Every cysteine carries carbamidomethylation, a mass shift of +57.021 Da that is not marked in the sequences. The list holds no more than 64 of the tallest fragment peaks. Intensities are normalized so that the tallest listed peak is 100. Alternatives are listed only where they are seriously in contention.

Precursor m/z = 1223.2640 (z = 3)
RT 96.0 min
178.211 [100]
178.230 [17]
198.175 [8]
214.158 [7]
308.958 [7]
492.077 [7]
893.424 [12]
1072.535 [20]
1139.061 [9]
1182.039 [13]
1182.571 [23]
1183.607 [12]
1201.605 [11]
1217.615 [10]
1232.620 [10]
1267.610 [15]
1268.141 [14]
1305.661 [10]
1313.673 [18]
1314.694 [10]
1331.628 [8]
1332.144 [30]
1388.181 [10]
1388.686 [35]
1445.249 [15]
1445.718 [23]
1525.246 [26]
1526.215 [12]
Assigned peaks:
1072.535 y9
1313.673 y11 +LQ
1331.628 y24^2
1388.181 y25^2 +I
893.424 b6
1305.661 b10
1182.571 y10-H2O
Call: TFEK[GG]CIIEAVSSACQSQTSILQGFSYSDLRK (60%) / other (40%)
Neutral mass: 3666.770 Da

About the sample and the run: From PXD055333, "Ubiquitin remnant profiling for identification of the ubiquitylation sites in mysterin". Sample: Homo sapiens. Sample conditions: strain: HEK293T; material: cells; genotype: mysterin wild type overexpression; extract: K-ε-GG ubiquitin remnant peptide enrichment. Protein cleavage by trypsin. Peptides were fragmented with HCD and the spectra were recorded on Orbitrap Fusion Lumos.